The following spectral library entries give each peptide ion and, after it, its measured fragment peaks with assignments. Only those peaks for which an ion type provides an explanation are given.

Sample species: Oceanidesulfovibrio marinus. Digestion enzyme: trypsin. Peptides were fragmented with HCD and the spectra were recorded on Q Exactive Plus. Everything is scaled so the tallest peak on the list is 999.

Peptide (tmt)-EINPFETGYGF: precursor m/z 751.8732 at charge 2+
102.06(52) imm(E)
120.08(178) imm(F)
136.08(999) imm(Y)
159.08(53) int(TG)
166.09(165) y1
193.10(147) int(GY-CO)
217.13(111) int(PF-CO)
221.09(171) int(GY)
223.11(252) y2
230.17(181) intact tag
245.13(48) int(PF)
278.11(35) int(GYG)
322.14(51) int(TGY)
359.21(116) b1
374.17(116) int(PFE)
379.16(37) int(TGYG)
386.17(76) y3
425.18(51) y4-H2O
472.30(153) b2
586.34(987) b3
683.39(41) b4
742.87(38) p-H2O^2
802.47(77) a5
830.46(255) b5
931.51(53) a6
959.50(232) b6
1060.55(55) b7
1099.56(44) b8-H2O
1117.57(210) b8
Chance of being right: 99%

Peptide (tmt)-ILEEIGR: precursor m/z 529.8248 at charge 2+
102.06(83) imm(E)
112.09(186) imm(R-NH3)
158.09(413) y1-NH3
175.12(919) y1
215.11(383) y2-NH3
230.17(999) intact tag
232.14(70) y2
315.26(322) a1
328.20(89) y3-NH3
343.25(576) b1
345.22(739) y3
456.34(191) b2
474.27(244) y4
520.82(95) p-H2O^2
585.38(392) b3
603.31(88) y5
686.43(145) a4
714.42(859) b4
716.39(364) y6
827.51(198) b5
Chance of being right: 99%

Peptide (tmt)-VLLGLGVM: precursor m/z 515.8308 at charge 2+
104.05(170) imm(M)
150.06(598) y1
230.17(255) intact tag
249.13(59) y2
301.24(40) a1
329.24(125) b1
442.32(175) b2
555.40(155) b3
612.43(604) b4
697.52(47) a5
725.51(212) b5
782.53(999) b6
881.60(86) b7
Chance of being right: 99%

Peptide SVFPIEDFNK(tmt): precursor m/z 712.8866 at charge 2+
102.06(70) imm(E)
120.08(999) imm(F)
159.11(382) a2
169.10(97) b2-H2O
187.11(523) b2
230.17(695) intact tag
334.17(75) b3
340.19(220) int(PIE)
376.28(585) y1
455.21(220) int(PIED)
487.25(70) int(FPIE)
490.32(424) y2
546.30(554) y7^2
602.28(73) int(PIEDF)
619.83(261) y8^2
637.39(451) y3
752.41(474) y4
863.44(111) y5-H2O
881.46(749) y5
994.54(227) y6
1091.59(502) y7
Chance of being right: 99%